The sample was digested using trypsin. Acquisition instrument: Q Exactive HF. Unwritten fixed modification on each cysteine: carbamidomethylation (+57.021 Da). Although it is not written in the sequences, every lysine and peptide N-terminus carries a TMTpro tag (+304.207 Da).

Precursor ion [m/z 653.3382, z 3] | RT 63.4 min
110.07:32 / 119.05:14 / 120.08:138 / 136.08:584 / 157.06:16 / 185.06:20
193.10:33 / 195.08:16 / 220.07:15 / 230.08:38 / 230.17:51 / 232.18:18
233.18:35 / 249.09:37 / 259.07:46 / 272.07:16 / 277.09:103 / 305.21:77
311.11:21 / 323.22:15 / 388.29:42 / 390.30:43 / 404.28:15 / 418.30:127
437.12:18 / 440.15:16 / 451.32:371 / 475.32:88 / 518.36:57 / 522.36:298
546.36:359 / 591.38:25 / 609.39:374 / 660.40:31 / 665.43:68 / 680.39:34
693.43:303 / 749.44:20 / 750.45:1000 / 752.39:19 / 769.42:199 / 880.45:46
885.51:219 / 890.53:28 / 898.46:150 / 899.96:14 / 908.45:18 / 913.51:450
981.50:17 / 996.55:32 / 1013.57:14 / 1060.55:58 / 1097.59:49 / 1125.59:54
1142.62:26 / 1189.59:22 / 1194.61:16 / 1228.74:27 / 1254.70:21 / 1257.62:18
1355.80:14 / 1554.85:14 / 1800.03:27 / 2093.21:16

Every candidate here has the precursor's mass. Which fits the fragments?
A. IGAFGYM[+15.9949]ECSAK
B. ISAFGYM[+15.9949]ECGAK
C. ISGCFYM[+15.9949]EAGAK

IGAFGYM[+15.9949]ECSAK, labeled A. The b and y ion matches total 13 for A, 3 for B and 3 for C.

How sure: firm
Peak assignments:
m/z 120.08: F immonium
m/z 136.08: Y immonium
m/z 249.09: M[+15.9949]E-28 internal
m/z 259.07: M[+15.9949]E-18 internal
m/z 277.09: M[+15.9949]E internal
m/z 305.21: tag ion
m/z 311.11: YM[+15.9949] internal
m/z 390.30: a1
m/z 418.30: b1
m/z 437.12: M[+15.9949]EC internal
m/z 440.15: YM[+15.9949]E internal
m/z 451.32: y1
m/z 475.32: b2
m/z 518.36: a3
m/z 522.36: y2
m/z 546.36: b3
m/z 591.38: y3-18
m/z 609.39: y3
m/z 665.43: a4
m/z 693.43: b4
m/z 750.45: b5
m/z 752.39: y4-17
m/z 769.42: y4
m/z 880.45: y5-18
m/z 885.51: a6
m/z 898.46: y5
m/z 913.51: b6
m/z 981.50: y6-64
m/z 996.55: b7-64
m/z 1060.55: b7
m/z 1125.59: b8-64
m/z 1189.59: b8